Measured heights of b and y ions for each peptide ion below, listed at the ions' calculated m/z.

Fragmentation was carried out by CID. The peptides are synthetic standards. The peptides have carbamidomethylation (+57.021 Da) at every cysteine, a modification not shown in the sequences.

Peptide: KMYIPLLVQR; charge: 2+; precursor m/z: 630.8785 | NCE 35
[260.1427, 4] (b2)
[303.1775, 1] (y2)
[317.1751, 1] (b5++)
[363.2371, 1] (y6++)
[402.2459, 2] (y3)
[419.7791, 1] (y7++)
[423.2061, 3] (b3)
[430.2592, 1] (b7++)
[479.7933, 1] (b8++)
[501.3108, 1] (y8++)
[515.3300, 2] (y4)
[536.2901, 35] (b4)
[543.8226, 1] (b9++)
[566.8310, 1] (y9++)
[628.4141, 1] (y5)
[633.3429, 1] (b5)
[725.4669, 100] (y6)
[746.4269, 1] (b6)
[838.5509, 15] (y7)
[859.5110, 2] (b7)
[958.5794, 2] (b8)
[1001.6143, 32] (y8)
[1086.6379, 1] (b9)
[1132.6547, 32] (y9)

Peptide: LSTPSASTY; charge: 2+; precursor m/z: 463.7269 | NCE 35
[182.0812, 39] (y1)
[201.1234, 16] (b2)
[283.1288, 15] (y2)
[302.1711, 10] (b3)
[370.1609, 23] (y3)
[399.2238, 15] (b4)
[441.1980, 100] (y4)
[486.2558, 8] (b5)
[528.2300, 9] (y5)
[557.2930, 33] (b6)
[625.2828, 47] (y6)
[644.3250, 2] (b7)
[726.3304, 11] (y7)
[745.3727, 29] (b8)
[813.3625, 5] (y8)

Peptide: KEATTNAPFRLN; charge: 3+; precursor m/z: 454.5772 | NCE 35
[133.0608, 1] (y1)
[246.1448, 1] (y2)
[258.1448, 1] (b2)
[266.1423, 1] (b5++)
[323.6872, 100] (y5++)
[329.1819, 1] (b3)
[358.6823, 41] (b7++)
[359.2057, 23] (y6++)
[402.2459, 2] (y3)
[407.2087, 3] (b8++)
[416.2272, 3] (y7++)
[430.2296, 1] (b4)
[466.7511, 1] (y8++)
[480.7429, 1] (b9++)
[517.2749, 1] (y9++)
[531.2773, 2] (b5)
[549.3143, 10] (y4)
[558.7935, 1] (b10++)
[615.3355, 5] (b11++)
[617.3148, 1] (y11++)
[645.3203, 20] (b6)
[646.3671, 70] (y5)
[716.3574, 28] (b7)
[717.4042, 12] (y6)
[831.4471, 1] (y7)
[1104.5796, 1] (y10)

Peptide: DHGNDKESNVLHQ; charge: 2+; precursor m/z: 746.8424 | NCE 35
[253.0931, 6] (b2)
[284.1353, 11] (y2)
[310.1146, 1] (b3)
[349.1850, 1] (y6++)
[397.2194, 6] (y3)
[398.6646, 2] (b7++)
[424.1575, 3] (b4)
[442.1807, 1] (b8++)
[496.2878, 1] (y4)
[499.2021, 1] (b9++)
[535.2673, 3] (y9++)
[539.1844, 10] (b5)
[548.7363, 1] (b10++)
[592.2888, 2] (y10++)
[605.2784, 21] (b11++)
[610.3307, 3] (y5)
[620.7994, 7] (y11++)
[667.2794, 4] (b6)
[673.8078, 59] (b12++)
[689.3289, 100] (y12++)
[697.3628, 11] (y6)
[796.3220, 1] (b7)
[826.4053, 5] (y7)
[883.3541, 1] (b8)
[954.5003, 10] (y8)
[997.3970, 1] (b9)
[1069.5272, 3] (y9)
[1096.4653, 9] (b10)
[1183.5702, 1] (y10)
[1209.5494, 19] (b11)
[1240.5917, 9] (y11)
[1346.6084, 4] (b12)

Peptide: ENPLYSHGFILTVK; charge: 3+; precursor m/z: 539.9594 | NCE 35
[174.1181, 1] (y3++)
[230.6601, 1] (y4++)
[244.0928, 5] (b2)
[246.1812, 1] (y2)
[287.2021, 1] (y5++)
[341.1456, 1] (b3)
[347.2289, 2] (y3)
[360.7364, 1] (y6++)
[389.2471, 1] (y7++)
[421.1956, 1] (b7++)
[449.7063, 1] (b8++)
[454.2296, 1] (b4)
[457.7766, 6] (y8++)
[501.2926, 74] (y9++)
[523.2405, 2] (b9++)
[573.3970, 5] (y5)
[579.7825, 1] (b10++)
[582.8242, 94] (y10++)
[617.2930, 1] (b5)
[636.3246, 1] (b11++)
[639.3663, 9] (y11++)
[686.8484, 1] (b12++)
[687.8926, 100] (y12++)
[704.3250, 1] (b6)
[720.4655, 1] (y6)
[736.3826, 2] (b13++)
[744.9141, 1] (y13++)
[777.4869, 2] (y7)
[841.3839, 1] (b7)
[898.4053, 1] (b8)
[914.5458, 1] (y8)
[1001.5778, 1] (y9)
[1164.6411, 1] (y10)